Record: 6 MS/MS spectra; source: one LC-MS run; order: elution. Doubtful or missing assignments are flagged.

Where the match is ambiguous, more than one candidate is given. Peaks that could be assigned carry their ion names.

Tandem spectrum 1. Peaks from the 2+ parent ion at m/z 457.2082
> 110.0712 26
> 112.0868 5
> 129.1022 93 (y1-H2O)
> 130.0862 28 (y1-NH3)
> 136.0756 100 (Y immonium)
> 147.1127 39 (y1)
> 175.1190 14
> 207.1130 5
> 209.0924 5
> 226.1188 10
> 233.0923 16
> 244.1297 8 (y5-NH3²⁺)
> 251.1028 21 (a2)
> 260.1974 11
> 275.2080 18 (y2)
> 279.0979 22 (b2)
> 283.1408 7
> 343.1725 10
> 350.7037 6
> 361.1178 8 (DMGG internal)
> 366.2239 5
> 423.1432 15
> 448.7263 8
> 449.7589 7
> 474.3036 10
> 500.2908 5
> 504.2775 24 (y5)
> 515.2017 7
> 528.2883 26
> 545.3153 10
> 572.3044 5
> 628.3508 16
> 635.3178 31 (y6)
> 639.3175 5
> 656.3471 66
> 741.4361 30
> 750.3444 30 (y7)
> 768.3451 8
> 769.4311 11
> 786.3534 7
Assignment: YDMGGDKK, probability 90%

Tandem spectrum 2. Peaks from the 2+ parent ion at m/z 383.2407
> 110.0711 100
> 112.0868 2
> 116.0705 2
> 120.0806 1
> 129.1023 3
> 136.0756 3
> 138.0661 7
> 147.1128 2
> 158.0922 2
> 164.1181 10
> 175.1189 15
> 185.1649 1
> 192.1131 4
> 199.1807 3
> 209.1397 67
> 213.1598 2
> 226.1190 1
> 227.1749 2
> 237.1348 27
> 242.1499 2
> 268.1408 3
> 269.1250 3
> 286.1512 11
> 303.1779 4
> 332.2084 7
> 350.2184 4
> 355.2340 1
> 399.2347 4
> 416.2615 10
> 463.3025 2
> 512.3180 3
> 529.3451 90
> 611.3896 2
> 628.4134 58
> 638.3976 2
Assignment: not identified

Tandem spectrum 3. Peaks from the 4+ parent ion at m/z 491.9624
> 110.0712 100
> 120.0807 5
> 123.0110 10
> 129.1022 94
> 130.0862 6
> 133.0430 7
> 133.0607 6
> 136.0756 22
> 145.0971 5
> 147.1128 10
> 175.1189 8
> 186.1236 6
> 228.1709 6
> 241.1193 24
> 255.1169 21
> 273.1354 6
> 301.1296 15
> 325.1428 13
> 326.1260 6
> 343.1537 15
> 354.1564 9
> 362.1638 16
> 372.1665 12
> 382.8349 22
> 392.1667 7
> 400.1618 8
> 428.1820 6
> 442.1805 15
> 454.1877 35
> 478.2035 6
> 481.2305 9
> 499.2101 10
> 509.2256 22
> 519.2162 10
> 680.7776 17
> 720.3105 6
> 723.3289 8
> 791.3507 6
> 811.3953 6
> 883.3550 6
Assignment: unknown

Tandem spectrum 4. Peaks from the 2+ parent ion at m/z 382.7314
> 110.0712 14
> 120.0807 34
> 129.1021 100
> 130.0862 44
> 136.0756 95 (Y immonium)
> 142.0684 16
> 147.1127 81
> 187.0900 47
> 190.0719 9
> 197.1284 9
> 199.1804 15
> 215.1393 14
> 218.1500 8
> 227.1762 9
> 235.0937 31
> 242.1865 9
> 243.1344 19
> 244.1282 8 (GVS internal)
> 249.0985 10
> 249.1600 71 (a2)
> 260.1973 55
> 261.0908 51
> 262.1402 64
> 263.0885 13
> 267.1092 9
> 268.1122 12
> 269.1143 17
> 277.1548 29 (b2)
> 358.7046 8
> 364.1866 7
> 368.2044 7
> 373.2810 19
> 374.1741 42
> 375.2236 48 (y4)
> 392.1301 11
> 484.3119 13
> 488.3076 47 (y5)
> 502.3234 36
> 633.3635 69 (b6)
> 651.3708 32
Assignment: YLIGVSL, probability 30%

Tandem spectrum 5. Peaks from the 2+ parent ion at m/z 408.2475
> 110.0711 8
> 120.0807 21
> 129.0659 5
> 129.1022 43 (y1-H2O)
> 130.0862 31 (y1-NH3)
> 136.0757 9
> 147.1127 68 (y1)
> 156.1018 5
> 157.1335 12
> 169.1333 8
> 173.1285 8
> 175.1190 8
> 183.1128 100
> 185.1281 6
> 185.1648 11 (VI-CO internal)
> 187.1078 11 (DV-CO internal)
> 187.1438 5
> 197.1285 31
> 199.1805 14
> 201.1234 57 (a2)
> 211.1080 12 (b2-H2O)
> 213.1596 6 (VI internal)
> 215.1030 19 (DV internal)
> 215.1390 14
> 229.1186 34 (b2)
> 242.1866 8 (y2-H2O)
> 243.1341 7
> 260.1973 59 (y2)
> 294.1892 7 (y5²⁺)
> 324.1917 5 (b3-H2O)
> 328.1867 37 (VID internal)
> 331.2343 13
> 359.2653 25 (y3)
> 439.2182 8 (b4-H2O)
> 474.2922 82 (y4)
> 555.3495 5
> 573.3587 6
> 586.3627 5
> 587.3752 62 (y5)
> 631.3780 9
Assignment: EVIDVLK, probability 90%

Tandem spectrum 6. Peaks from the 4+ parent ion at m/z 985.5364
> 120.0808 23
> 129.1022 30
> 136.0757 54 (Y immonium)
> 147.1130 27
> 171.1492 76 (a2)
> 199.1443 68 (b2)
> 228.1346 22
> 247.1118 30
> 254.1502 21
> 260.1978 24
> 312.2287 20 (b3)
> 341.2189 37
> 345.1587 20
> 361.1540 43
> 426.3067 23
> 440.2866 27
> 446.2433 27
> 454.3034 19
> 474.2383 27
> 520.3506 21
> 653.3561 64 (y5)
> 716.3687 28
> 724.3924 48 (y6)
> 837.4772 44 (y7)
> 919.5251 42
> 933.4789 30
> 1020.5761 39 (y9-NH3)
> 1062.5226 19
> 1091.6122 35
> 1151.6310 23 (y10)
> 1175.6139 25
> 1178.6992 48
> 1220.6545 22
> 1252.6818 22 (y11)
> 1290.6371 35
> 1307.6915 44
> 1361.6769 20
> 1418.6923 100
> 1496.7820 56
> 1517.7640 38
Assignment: VVLASSPQGYKLPISVEDISAYLQQTNSIIAPMLHR, probability 60%

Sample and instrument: Proteolysis: trypsin. MS2 spectra: HCD, acquired on Orbitrap Exploris 480.